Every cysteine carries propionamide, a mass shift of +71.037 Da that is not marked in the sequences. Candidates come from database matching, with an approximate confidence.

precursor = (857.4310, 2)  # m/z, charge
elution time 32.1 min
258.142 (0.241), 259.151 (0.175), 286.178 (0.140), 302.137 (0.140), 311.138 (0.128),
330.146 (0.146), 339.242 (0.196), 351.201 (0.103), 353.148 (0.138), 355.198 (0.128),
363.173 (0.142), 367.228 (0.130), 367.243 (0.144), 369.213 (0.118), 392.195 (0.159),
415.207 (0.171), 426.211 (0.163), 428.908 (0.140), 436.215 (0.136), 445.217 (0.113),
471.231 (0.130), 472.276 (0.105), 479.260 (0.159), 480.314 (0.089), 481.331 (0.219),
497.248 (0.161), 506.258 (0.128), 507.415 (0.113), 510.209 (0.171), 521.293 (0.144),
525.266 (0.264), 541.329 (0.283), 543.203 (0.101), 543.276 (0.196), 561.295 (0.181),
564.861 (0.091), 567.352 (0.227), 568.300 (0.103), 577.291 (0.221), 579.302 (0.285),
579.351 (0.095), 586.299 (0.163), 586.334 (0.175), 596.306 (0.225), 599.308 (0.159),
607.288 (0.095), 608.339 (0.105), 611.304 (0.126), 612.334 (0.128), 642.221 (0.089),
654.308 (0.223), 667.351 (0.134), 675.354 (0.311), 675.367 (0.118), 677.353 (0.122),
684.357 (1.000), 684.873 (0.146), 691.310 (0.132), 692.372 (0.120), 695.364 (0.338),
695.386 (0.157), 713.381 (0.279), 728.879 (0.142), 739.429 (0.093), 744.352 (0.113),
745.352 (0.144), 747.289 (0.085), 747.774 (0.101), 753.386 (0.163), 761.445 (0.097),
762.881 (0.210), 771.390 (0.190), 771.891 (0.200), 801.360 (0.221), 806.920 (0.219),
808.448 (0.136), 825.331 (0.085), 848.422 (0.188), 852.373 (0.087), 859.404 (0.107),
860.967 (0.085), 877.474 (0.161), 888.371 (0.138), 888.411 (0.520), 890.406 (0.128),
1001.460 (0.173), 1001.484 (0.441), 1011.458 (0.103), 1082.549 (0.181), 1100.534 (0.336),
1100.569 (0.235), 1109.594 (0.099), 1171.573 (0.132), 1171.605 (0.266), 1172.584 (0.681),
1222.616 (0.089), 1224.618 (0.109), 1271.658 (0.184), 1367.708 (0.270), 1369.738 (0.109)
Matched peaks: 607.288 is y5, 744.352 is y6 +H, 801.360 is y7 +G, 888.411 is y8 +S, 1001.484 is y9 +L, 1171.573 is y11 +AV, 586.299 is y11++, 1367.708 is y13 +PV, 684.357 is y13++, 771.390 is y15++ +SS, 806.920 is y16++ +A, 543.276 is b6, 713.381 is b8 +AV, 258.142 is y2-NH3, 1082.549 is y10-H2O, 577.291 is y11-H2O++, 675.354 is y13-H2O++, 762.881 is y15-NH3++, 525.266 is b6-H2O, 596.306 is b7-H2O, 695.364 is b8-H2O, 808.448 is b9-H2O, 848.422 is prec-H2O++, 355.198 is int SPVA, 567.352 is int PVAVLS, 771.891 is y15++ isotope
Top hit: TASSPVAVLSGHSCAQK
ID confidence: 0.99
Modified residues: only the fixed ones; Molecular formula: C71H120N22O25S; Theoretical neutral mass: 1712.8516 Da; Mass error: -2.4 ppm; Share of listed intensity explained: 38%; Cleavages seen: 9 of 16; From protein: IgGFc-binding protein (FCGBP, Q9Y6R7); Location: 215-231; Taxon: Homo sapiens; Measured neutral mass: 1712.847 Da; Cleavage: one end was not made by the enzyme; Residues the ladder does not order: P5-V6, A7-V8, S13-K17

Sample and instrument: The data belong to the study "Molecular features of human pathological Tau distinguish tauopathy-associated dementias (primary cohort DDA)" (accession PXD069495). Taxonomy: Homo sapiens. Sample conditions: material: cerebral cortex; clinical group: Alzheimer disease; extract: sarkosyl-insoluble fraction. Proteins were digested with trypsin. Spectra were acquired on timsTOF Pro.